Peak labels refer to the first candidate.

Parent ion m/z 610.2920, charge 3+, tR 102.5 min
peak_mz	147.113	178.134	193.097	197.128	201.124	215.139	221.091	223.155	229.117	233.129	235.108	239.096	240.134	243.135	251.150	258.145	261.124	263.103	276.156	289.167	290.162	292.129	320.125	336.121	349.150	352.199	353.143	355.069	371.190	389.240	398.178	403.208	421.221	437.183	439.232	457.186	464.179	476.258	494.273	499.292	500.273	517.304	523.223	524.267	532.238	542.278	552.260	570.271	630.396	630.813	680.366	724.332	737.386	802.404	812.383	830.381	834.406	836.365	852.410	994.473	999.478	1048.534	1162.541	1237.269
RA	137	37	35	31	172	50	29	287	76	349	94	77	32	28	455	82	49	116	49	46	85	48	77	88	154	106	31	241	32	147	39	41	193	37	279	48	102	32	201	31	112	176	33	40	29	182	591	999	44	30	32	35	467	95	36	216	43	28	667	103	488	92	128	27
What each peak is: 147.113 [y1], 193.097 [internal GY-CO], 197.128 [internal IT-H2O], 215.139 [internal IT], 221.091 [internal GY], 223.155 [a2], 233.129 [internal PY-CO], 235.108 [internal FD-CO], 243.135 [internal LE], 251.150 [b2], 258.145 [y2-H2O], 261.124 [internal PY], 263.103 [internal FD], 276.156 [y2], 292.129 [internal YQ], 320.125 [internal FDG], 336.121 [internal DGY], 349.150 [internal GYQ], 352.199 [b3], 371.190 [internal QLE], 389.240 [y3], 421.221 [b4-H2O], 439.232 [b4], 464.179 [internal DGYQ], 499.292 [y4-H2O], 500.273 [y4-NH3], 517.304 [y4], 523.223 [internal PYFD], 542.278 [a5], 552.260 [b5-H2O], 570.271 [b5], 680.366 [y5], 737.386 [y6], 812.383 [b7-H2O], 830.381 [b7], 834.406 [y7-H2O], 852.410 [y7], 999.478 [y8], 1162.541 [y9]
Candidate: HITSMPYFDGYQLEK - 99%
Matched intensity: 81%; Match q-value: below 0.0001; Source protein: PLD phosphodiesterase domain-containing protein (B9G79_12495, A0A1Z3NA63); Species: Bdellovibrio bacteriovorus; Measured neutral mass: 1827.854 Da; Order not fixed by the main ion series: H1-I2

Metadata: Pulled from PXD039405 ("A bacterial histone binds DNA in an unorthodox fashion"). Sample conditions: organism: Bdellovibrio bacteriovorus; material: cells; extract: whole cell extract; method: Q Exactive, HCD, 120 min gradient. The peptides result from digestion with trypsin. MS2 fragmentation method: HCD.